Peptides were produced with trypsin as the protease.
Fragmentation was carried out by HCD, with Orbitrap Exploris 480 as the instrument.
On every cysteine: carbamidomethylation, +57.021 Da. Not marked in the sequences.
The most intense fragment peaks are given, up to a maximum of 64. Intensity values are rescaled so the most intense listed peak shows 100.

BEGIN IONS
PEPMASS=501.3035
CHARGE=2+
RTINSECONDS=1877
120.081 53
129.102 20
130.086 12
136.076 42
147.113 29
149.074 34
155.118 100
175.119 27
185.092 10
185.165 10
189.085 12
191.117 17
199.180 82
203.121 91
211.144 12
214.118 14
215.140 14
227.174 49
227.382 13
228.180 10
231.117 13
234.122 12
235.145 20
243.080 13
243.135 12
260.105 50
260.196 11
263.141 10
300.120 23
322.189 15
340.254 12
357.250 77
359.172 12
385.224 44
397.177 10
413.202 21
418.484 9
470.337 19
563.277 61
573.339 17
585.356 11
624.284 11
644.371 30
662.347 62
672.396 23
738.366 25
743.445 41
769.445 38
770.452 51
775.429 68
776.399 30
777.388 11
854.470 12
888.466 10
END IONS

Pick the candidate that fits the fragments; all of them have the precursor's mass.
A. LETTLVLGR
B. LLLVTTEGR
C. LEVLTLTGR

Choice B, LLLVTTEGR. Match counts for b and y ions: 3 for A, 7 for B and 3 for C.

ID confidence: 0.98
Assignments:
- y(1)+, 175.119
- y(5)+, 563.277
- y(6)+, 662.347
- y(7)+, 775.429
- b(2)+, 227.174
- b(3)+, 340.254
- b(7)+, 770.452
- a(2)+, 199.180
- b(2)+ iso1, 228.180